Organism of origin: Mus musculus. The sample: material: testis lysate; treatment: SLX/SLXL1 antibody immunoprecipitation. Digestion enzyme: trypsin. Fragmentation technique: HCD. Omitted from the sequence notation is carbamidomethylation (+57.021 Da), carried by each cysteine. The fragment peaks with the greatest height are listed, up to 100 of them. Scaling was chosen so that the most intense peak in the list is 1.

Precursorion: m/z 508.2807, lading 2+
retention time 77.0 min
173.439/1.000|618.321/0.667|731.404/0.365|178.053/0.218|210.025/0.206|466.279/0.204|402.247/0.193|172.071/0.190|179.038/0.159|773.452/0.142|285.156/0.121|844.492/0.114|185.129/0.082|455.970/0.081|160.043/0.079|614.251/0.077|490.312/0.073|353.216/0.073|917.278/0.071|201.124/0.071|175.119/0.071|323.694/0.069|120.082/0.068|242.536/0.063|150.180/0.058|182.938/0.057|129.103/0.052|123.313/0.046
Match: GNLITDLNR
Conf.: secure, 99%
Mods: none
Chemical formula: C42H74N14O15
Theoretical neutral mass: 1014.5458 Da
Precursor mass error: +1.0 ppm
Explained intensity: 37%
Bond coverage: 5 of 8
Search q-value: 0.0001
From protein: Centrosome and spindle pole associated protein 1 (Cspp1, B2RX88)
Protein's organism: Mus musculus
Measured neutral mass: 1014.547 Da
Order not shown by the fragments: G1-N2, T5-D6, L7-N8
Ions assigned: b2 = 172.071; y1 = 175.119; b3 = 285.156; y3 = 402.247; y5 = 618.321; y6 = 731.404; y7 = 844.492